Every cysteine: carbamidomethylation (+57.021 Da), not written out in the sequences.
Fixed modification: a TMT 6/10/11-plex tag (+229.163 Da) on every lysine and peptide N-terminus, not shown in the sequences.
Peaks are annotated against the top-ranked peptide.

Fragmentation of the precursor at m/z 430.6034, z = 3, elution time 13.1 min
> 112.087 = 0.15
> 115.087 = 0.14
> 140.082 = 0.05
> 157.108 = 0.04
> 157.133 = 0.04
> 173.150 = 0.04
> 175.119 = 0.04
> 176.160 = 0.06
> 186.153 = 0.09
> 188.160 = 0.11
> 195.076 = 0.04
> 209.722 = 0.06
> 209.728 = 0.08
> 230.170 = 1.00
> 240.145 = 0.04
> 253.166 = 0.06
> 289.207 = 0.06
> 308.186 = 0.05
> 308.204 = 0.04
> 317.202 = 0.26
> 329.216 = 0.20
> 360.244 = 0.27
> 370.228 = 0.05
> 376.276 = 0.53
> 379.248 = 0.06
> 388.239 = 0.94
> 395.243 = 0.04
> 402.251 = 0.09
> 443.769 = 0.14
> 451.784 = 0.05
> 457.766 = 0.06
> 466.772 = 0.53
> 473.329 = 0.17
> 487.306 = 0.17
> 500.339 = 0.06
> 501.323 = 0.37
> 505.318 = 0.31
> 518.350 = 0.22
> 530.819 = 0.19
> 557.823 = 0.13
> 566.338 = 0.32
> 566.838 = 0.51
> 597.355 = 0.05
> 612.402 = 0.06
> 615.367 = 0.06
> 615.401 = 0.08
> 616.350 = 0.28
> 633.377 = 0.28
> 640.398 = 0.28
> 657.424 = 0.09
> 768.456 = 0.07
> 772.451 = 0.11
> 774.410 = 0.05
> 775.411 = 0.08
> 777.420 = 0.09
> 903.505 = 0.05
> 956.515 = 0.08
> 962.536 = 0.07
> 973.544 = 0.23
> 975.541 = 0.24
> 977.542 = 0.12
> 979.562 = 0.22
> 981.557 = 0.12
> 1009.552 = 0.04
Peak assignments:
| m/z | ion |
|---|---|
| 376.276 | y1 |
| 505.318 | y2 |
| 253.166 | y2^2+ |
| 633.377 | y3 |
| 395.243 | y4^2+ |
| 451.784 | y5^2+ |
| 487.306 | y6^2+ |
| 317.202 | b1 |
| 388.239 | b2 |
| 501.323 | b3 |
| 657.424 | b4 |
| 329.216 | b4^2+ |
| 457.766 | b6^2+ |
| 615.367 | y3-H2O |
| 616.350 | y3-NH3 |
| 308.186 | y3-H2O^2+ |
| 772.451 | y4-NH3 |
| 370.228 | b2-H2O |
| 640.398 | b4-NH3 |
| 768.456 | b5-NH3 |
| 289.207 | a1 |
| 360.244 | a2 |
| 473.329 | a3 |
| 112.087 | R-NH3 immonium |
| 230.170 | intact tag |
Plausible peptides: {"SALRQEK": "99%"}
Molecular formula: C50[13C]8H102N14[15N]2O16
Monoisotopic mass: 1288.7869 Da
Error: +1.2 ppm
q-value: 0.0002
Order not fixed by the main ion series: none

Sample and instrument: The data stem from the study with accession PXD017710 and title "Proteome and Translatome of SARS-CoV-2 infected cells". The material is from Homo sapiens. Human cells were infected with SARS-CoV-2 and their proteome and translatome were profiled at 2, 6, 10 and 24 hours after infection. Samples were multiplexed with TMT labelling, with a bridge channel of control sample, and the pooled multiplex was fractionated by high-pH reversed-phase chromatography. Conditions of this sample: run type: fraction series; material: cells; fraction: 5. Peptides were generated by digestion with trypsin. Instrument used: Q Exactive HF. Fragmentation used: HCD.